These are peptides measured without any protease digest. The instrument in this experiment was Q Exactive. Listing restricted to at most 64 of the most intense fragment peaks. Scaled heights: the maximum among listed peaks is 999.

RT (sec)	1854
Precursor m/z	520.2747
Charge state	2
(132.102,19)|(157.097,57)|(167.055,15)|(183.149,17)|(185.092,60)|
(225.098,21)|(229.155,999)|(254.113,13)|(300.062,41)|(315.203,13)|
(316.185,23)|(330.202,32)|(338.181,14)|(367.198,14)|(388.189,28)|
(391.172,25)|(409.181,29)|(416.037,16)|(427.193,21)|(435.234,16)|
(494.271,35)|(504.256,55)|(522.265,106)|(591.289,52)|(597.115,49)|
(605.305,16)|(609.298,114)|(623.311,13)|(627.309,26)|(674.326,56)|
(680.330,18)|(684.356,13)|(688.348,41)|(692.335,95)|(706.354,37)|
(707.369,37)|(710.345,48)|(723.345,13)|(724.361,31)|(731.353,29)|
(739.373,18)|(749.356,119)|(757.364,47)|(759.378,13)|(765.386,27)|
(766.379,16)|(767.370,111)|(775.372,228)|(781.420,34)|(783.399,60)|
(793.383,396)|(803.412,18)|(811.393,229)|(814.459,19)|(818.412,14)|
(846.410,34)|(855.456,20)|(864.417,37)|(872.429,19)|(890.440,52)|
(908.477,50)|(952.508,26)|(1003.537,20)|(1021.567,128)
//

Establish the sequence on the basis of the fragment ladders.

The precursor, m/z 520.2747 with charge state 2+, has neutral mass 1038.535 Da.

We read the y series from the C-terminus, starting from water plus a proton (19.018):
y1 132.102: +113.084 = L/I
y2 229.155: +97.053 = P
y3 330.202: +101.047 = T
y? 855.456: +525.254 = a gap of unknown composition
y? 952.508: +97.052 = P
Between the last y ion and the whole peptide (MH+): 87.03 = S

The b series goes from the N-terminus, and its starting value is a proton (1.007):
b2 185.092: +184.085 = a mass that would fit P + S
b? 522.265: +337.173 = a gap of unknown composition
b? 609.298: +87.033 = S
b? 710.345: +101.047 = T
b? 811.393: +101.048 = T
Last b -> MH+ - H2O (whole peptide): 210.14 = a mass that would fit L/I + P

Partial sequence: SP{337.173}STTPL. Any L could be I.

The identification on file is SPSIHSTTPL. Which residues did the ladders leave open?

- SIH: calculated 337.175, observed 337.173
Whole peptide: calculated 1038.535 Da, measured 1038.535.

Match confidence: 90%
Close rivals: SPSHISTTPL, 10%
Annotated peaks (first sequence):
229.155 → y2
793.383 → b8-H2O
811.393 → b8
609.298 → b6
522.265 → b5
692.335 → b7-H2O
783.399 → a8
185.092 → b2
157.097 → a2
504.256 → b5-H2O
591.289 → b6-H2O
890.440 → b9-H2O
710.345 → b7
494.271 → a5
330.202 → y3
952.508 → y9
427.193 → int HSTT
225.098 → int HS
855.456 → y8
132.102 → y1
435.234 → int PSIH
367.198 → b4-H2O
338.181 → int SIH
254.113 → b3-H2O
623.311 → int PSIHST